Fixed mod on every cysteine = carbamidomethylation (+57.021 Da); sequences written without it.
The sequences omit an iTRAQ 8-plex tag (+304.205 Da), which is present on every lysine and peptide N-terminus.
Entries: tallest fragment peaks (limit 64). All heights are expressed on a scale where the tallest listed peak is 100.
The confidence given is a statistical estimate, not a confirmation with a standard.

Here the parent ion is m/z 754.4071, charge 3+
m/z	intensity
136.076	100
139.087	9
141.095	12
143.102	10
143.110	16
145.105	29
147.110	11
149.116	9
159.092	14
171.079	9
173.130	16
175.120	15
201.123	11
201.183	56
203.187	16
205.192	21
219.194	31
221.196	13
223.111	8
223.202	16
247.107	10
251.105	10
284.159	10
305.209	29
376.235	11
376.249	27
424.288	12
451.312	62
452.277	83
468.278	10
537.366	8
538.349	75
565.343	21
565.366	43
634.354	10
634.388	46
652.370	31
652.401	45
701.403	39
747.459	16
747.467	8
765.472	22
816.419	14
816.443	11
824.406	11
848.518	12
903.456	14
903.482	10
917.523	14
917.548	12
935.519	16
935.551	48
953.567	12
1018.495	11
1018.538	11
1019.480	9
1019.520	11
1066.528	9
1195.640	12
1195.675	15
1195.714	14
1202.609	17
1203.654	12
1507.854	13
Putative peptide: FISLTSLEYSDYSK
Match confidence: high
Close rivals: none
Chemical formula: C90[13C]14H161N21[15N]2O32 | Calculated monoisotopic mass: 2260.2088 Da | Error: -4.1 ppm | Explained intensity: 52% | Cleavages seen: 11 of 13 | Precursor neutral mass: 2260.199 Da
Identified fragments:
136.076 → Y immonium
201.123 → int(IS)
305.209 → intact tag
424.288 → a1
451.312 → y1
452.277 → b1
537.366 → a2
538.349 → y2
565.366 → b2
634.388 → b3-H2O
652.401 → b3
701.403 → y3
747.467 → b4-H2O
765.472 → b4
816.443 → y4
848.518 → b5-H2O
903.482 → y5
935.551 → b6-H2O
953.567 → b6
1066.528 → y6
1195.675 → b8

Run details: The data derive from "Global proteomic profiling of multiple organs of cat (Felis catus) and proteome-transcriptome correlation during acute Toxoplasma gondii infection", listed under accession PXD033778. Material from Felis catus was analysed. Recorded for this sample: time: 7 days post-infection. Digestion was done with trypsin. Note that the instrument was TripleTOF 5600.